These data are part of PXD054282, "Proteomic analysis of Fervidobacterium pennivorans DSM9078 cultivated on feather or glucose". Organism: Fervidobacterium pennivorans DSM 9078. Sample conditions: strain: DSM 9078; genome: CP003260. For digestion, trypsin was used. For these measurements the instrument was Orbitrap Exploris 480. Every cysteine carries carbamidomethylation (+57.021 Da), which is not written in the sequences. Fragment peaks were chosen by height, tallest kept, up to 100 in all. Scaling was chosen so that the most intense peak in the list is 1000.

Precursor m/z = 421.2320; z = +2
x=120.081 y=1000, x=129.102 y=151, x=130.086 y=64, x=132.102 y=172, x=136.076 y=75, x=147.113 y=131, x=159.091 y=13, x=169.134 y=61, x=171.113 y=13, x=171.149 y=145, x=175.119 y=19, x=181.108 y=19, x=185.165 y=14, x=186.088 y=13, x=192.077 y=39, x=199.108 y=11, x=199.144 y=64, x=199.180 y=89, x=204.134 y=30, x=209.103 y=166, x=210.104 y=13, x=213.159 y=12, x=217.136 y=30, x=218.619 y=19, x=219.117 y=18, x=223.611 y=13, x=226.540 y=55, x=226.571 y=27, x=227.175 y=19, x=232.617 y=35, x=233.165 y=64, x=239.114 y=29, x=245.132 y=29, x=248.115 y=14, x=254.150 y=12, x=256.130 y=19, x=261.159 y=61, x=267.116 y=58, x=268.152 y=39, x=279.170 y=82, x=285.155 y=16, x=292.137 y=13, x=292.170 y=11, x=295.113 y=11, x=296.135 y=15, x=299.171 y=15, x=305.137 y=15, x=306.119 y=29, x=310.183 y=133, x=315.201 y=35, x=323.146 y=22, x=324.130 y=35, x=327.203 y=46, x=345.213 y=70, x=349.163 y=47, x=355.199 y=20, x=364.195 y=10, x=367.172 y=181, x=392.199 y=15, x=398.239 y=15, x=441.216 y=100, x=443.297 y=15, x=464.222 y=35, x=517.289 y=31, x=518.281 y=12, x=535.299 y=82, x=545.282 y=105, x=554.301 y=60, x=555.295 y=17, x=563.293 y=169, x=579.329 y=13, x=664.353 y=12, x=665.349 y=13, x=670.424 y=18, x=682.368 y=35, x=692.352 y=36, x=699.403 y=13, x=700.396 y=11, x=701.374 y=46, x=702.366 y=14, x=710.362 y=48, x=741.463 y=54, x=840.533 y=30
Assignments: 120.081 imm. F; 132.102 y(1); 181.108 a(2); 209.103 b(2); 210.104 b(2) iso1; 223.611 b(5)-H2O^2+; 232.617 b(5)^2+; 239.114 int. HT; 254.150 int. GPV; 256.130 int. TGP; 261.159 y(2)-H2O; 279.170 y(2); 292.137 b(3)-H2O; 296.135 int. HTG; 349.163 b(4)-H2O; 355.199 int. TGPV; 367.172 b(4); 464.222 b(5); 535.299 a(6); 545.282 b(6)-H2O; 563.293 b(6); 682.368 a(7); 692.352 b(7)-H2O; 710.362 b(7)
Hits:
1) AHTGPVFL - highly likely
Molecular formula: C40H60N10O10 | Calculated mass: 840.4494 Da | Cleavages seen: 5 of 7 | Protein: DUF1015 domain-containing protein (Ferpe_0324, H9UAC2) | Location: 141-148 | Protein's organism: Fervidobacterium pennivorans | Termini: one end was not made by the enzyme | Residues whose order the peaks leave open: A1-H2, T3-G4